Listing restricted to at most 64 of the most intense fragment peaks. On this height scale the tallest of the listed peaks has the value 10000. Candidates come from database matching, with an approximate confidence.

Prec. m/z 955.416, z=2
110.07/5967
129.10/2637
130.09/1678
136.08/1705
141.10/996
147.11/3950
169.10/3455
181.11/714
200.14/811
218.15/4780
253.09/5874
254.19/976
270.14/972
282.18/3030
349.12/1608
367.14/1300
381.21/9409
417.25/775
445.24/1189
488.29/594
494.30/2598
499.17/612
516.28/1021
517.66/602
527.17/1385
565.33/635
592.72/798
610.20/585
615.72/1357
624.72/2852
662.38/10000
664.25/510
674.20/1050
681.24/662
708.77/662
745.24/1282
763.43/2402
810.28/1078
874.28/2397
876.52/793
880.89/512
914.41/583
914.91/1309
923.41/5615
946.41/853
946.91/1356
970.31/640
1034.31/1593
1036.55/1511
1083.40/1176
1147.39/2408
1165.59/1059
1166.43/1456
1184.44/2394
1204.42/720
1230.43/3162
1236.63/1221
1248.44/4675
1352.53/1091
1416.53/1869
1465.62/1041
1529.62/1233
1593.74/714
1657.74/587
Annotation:
mz,ion
147.11,y1 +K
218.15,y2 +A
381.21,y3 +Y
494.30,y4 +I
565.33,y5 +A
662.38,y6 +P
763.43,y7 +T
876.52,y8 +L
1036.55,y9 +C(cam)
1165.59,y10 +E
1236.63,y11 +A
1657.74,y14 +NC(cam)M(ox)
253.09,b2 +HN(deam)
367.14,b3 +N
527.17,b4 +C(cam)
674.20,b5 +M(ox)
745.24,b6 +A
874.28,b7 +E
1034.31,b8 +C(cam)
517.66,b8²⁺
1147.39,b9 +L
1248.44,b10 +T
624.72,b10²⁺
1416.53,b12 +PA
708.77,b12²⁺
1529.62,b13 +I
129.10,y1-H2O
130.09,y1-NH3
200.14,y2-H2O
1593.74,y14-CH4SO
349.12,b3-H2O
610.20,b5-CH4SO
681.24,b6-CH4SO
810.28,b7-CH4SO
970.31,b8-CH4SO
1083.40,b9-CH4SO
1184.44,b10-CH4SO
1230.43,b10-H2O
615.72,b10-H2O²⁺
664.25,b11-H2O²⁺
1352.53,b12-CH4SO
1465.62,b13-CH4SO
499.17,a4
923.41,precursor-CH4SO²⁺
946.41,precursor-H2O²⁺
946.91,precursor-NH3²⁺
141.10,internal-PA-CO
169.10,internal-PA
270.14,internal-TPA
282.18,internal-PAI
445.24,internal-PAIY
516.28,internal-PAIYA
110.07,imm H
136.08,imm Y
Candidate: HN(deam)NC(cam)M(ox)AEC(cam)LTPAIYAK
ID confidence: very high, 98%
Modifications: deamidation on N2, carbamidomethylation on C4, oxidation on M5 and carbamidomethylation on C8; Elemental formula: C79H124N22O27S3; Explained intensity: 93%; Bond coverage: 14 of 15; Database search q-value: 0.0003; Protein match: Creatine kinase S-type, mitochondrial (CKMT2, P17540); Precursor neutral mass: 1908.817 Da; Order not fixed by the main ion series: H1-N2

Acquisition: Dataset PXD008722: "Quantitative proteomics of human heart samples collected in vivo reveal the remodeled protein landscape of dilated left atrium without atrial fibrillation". Sample: Homo sapiens. Conditions of this sample: material: right atrium biopsy; clinical group: mitral valve regurgitation; fraction: 11. The digestion used trypsin. The instrument was Q Exactive, and the fragmentation method was HCD.